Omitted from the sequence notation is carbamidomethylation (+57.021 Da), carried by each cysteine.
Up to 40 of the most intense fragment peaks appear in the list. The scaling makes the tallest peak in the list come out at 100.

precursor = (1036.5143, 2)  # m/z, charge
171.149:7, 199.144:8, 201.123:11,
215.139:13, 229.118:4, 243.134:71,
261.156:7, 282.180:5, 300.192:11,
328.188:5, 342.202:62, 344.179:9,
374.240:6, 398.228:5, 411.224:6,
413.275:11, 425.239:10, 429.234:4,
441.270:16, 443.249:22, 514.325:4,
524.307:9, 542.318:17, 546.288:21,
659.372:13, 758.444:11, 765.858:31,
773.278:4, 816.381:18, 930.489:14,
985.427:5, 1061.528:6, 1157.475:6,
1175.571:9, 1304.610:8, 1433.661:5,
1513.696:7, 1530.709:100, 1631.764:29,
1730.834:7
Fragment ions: y2 +NK 261.156, y3 +L 374.240, y5 +GD 546.288, y6 +I 659.372, y7 +V 758.444, y9 +GD 930.489, y10 +M 1061.528, y11 +N 1175.571, y12 +E 1304.610, y13 +E 1433.661, y14 +P 1530.709, y14++ 765.858, y15 +T 1631.764, y15++ 816.381, y16 +V 1730.834, b2 +LE 243.134, b3 +V 342.202, b4 +V 441.270, b5 +T 542.318, y14-NH3 1513.696, b5-H2O 524.307, a2 215.139, a4 413.275, a5 514.325, int(VV-CO) 171.149, int(VV) 199.144, int(VT) 201.123, int(EV) 229.118, int(VVT-H2O) 282.180, int(VVT) 300.192, int(EVV) 328.188, int(EVVT) 429.234
Candidate sequences:
1. LEVVTPEENMGDVIGDLNK | 99%
Calculated mass: 2071.0143 Da | Precursor error: -0.1 ppm | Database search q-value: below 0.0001 | Precursor neutral mass: 2071.014 Da | Order not shown by the fragments: L1-E2, G11-D12, G15-D16, N18-K19

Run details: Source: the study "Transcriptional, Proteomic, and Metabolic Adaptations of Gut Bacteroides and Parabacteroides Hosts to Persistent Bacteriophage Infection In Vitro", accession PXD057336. Cleaved with trypsin. Mass spectrometer: Orbitrap Exploris 480. Fragmentation method: HCD.